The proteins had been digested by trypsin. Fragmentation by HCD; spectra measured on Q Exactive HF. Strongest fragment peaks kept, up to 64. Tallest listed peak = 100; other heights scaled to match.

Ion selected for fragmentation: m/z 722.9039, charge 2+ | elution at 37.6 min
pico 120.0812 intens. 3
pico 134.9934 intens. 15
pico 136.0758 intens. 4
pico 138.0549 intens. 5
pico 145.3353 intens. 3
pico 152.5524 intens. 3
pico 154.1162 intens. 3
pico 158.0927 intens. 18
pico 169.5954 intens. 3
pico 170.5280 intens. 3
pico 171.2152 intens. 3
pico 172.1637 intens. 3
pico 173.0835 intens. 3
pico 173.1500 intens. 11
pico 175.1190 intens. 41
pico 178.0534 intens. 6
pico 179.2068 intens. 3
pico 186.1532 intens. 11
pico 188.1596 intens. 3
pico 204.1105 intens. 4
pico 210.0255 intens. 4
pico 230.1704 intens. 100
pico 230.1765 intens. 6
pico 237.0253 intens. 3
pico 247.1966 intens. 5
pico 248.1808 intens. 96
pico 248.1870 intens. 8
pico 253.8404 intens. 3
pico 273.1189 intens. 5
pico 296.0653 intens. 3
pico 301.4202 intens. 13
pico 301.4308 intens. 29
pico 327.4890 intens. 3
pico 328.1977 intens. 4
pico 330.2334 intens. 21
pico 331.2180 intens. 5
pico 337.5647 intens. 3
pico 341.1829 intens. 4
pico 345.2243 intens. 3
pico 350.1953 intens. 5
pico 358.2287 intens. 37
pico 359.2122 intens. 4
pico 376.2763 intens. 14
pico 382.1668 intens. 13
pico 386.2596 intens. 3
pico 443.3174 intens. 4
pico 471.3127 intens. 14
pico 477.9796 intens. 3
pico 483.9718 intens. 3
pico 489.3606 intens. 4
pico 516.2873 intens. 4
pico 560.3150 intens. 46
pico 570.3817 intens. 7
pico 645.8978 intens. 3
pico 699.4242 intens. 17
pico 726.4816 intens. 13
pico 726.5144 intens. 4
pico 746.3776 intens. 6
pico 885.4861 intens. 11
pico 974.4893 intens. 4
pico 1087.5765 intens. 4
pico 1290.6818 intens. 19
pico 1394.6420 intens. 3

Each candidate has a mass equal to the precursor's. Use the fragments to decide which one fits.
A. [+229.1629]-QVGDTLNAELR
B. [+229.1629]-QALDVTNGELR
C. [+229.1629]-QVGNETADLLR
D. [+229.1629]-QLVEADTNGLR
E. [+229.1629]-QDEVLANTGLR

D = [+229.1629]-QLVEADTNGLR. How many b and y ions does each candidate match? 3 for A, 3 for B, 3 for C, 11 for D and 6 for E.

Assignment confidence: 99%
Peak annotations:
- y1, 175.1190
- y3, 345.2243
- y5, 560.3150
- y7, 746.3776
- y9, 974.4893
- y10, 1087.5765
- b1, 358.2287
- b2, 471.3127
- b3, 570.3817
- b4, 699.4242
- b6, 885.4861
- y1-17, 158.0927
- y3-17, 328.1977
- a1, 330.2334
- a2, 443.3174
- int. TNG, 273.1189
- intact tag, 230.1704